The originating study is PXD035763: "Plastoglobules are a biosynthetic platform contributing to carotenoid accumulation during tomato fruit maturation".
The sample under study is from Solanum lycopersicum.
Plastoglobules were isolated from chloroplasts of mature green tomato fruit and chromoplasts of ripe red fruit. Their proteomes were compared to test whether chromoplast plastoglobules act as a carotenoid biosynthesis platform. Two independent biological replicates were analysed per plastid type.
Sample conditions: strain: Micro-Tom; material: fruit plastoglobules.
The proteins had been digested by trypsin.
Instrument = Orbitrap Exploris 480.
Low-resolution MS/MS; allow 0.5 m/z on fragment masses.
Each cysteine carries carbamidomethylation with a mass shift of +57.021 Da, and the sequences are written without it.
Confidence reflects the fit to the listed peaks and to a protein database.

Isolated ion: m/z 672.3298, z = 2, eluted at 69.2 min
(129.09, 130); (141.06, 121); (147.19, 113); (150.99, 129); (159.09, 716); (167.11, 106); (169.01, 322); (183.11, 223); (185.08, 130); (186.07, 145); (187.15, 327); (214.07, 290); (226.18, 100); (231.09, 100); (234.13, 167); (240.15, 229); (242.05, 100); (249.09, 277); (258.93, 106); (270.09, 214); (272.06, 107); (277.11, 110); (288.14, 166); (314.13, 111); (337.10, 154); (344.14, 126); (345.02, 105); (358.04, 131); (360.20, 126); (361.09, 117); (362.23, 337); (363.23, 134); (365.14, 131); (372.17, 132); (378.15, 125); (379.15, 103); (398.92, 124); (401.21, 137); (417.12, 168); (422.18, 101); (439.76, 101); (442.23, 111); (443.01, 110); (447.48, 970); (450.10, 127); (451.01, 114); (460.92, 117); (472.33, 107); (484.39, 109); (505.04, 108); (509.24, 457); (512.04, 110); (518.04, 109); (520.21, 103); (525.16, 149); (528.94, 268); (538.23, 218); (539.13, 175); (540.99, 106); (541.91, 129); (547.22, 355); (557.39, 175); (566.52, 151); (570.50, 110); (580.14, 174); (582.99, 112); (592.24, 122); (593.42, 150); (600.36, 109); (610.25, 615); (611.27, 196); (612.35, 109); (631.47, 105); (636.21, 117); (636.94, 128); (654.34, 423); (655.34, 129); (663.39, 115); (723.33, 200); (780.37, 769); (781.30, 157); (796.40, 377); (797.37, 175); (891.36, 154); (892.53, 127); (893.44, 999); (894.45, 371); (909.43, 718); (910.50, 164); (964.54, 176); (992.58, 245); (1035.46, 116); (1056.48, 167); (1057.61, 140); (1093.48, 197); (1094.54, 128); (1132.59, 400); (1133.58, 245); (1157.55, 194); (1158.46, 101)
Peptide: SVTM[Oxidation]EGLTFGASK
ID confidence: almost certain
Elemental formula: C57H94N14O21S
Mass error: +0.9 ppm
Cleavages seen: 10 of 12
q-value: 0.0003
From protein: Translation elongation factor EF1B beta/delta subunit guanine nucleotide exchange domain-containing protein (A0A3Q7EMP9)
Residues: 168-180
Protein's organism: Solanum lycopersicum
Neutral mass: 1342.645 Da
Residues whose order the peaks leave open: S1-V2, G10-A11
Explained peaks: {"129.09": "y1-18", "147.19": "y1", "159.09": "a2", "169.01": "b2-18", "187.15": "b2", "234.13": "y2", "270.09": "b3-18", "288.14": "b3", "344.14": "y4-18", "362.23": "y4", "417.12": "b4-18", "509.24": "y5", "528.94": "y10^2+", "592.24": "y6-18", "610.25": "y6", "611.27": "y6 isotope", "663.39": "precursor-18^2+", "723.33": "y7", "780.37": "y8", "781.30": "y8 isotope", "909.43": "y9", "910.50": "y9 isotope", "1056.48": "y10", "1057.61": "y10 isotope", "1157.55": "y11", "1158.46": "y11 isotope"}